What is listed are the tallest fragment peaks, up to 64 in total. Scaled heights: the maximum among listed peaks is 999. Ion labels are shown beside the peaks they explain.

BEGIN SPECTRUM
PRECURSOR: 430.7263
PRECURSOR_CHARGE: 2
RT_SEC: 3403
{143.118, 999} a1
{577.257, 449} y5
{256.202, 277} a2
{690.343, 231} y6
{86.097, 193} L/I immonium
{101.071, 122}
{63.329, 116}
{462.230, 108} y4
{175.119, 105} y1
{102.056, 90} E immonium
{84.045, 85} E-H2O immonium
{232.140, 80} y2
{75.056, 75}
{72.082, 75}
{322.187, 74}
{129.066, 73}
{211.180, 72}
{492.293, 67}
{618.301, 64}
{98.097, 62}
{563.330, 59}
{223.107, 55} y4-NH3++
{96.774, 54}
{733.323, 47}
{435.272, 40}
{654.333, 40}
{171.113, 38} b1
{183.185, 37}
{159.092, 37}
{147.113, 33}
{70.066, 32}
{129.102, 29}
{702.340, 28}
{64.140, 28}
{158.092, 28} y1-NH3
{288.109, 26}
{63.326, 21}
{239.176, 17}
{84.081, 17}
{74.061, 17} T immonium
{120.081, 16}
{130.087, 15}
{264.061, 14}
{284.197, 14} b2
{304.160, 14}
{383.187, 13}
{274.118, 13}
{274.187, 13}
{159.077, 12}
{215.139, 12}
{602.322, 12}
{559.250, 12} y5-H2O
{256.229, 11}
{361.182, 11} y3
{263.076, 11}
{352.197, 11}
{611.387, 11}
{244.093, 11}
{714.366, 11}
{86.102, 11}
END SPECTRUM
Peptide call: (+57.02)-ILDTEGR
Confidence in the match: 85%
Competing matches: none found
Chemical formula: C35H61N11O14
Backbone bonds with an ion: 6 of 6
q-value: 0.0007
Stretches of unproven order: none

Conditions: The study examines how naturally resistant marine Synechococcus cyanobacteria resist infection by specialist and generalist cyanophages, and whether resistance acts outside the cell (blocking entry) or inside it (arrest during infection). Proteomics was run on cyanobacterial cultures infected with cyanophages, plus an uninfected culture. Conditions of this sample: organism: Synechococcus; treatment: cyanophage infection. The proteins were cleaved with trypsin. Precursors were fragmented using HCD; instrument: Q Exactive.